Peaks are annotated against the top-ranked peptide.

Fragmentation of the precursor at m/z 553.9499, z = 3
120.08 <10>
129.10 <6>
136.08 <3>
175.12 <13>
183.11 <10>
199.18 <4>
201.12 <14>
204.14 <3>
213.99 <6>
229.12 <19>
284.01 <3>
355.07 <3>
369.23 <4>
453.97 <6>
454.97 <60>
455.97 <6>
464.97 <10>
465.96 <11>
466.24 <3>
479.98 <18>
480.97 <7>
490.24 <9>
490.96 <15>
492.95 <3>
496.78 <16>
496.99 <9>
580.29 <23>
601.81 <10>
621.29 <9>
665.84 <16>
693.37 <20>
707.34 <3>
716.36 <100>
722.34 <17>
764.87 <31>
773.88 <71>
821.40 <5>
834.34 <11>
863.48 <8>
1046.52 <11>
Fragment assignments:
y1 175.12
y3 490.24
y4 621.29
y5 722.34
y6 821.40
y8 1046.52
y9²⁺ 601.81
y10²⁺ 665.84
y11²⁺ 716.36
y12²⁺ 773.88
b2 229.12
y12-H2O²⁺ 764.87
b6-H2O 693.37
a2 201.12
Hits:
- LDTQRPQVTMWER	99%
Mods: none
Calculated mass: 1658.8199 Da
Precursor error: +4.8 ppm
Bonds covered: 10 of 12
Source protein: Coiled-coil alpha-helical rod protein 1 (CCHCR1, Q8TD31)
Residues: 51-63
Measured neutral mass: 1658.828 Da
Residues the ladder does not order: P6-Q7, W11-E12

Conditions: In terms of species, the sample is from Homo sapiens. Proteolysis: trypsin. Which fragmentation method? HCD.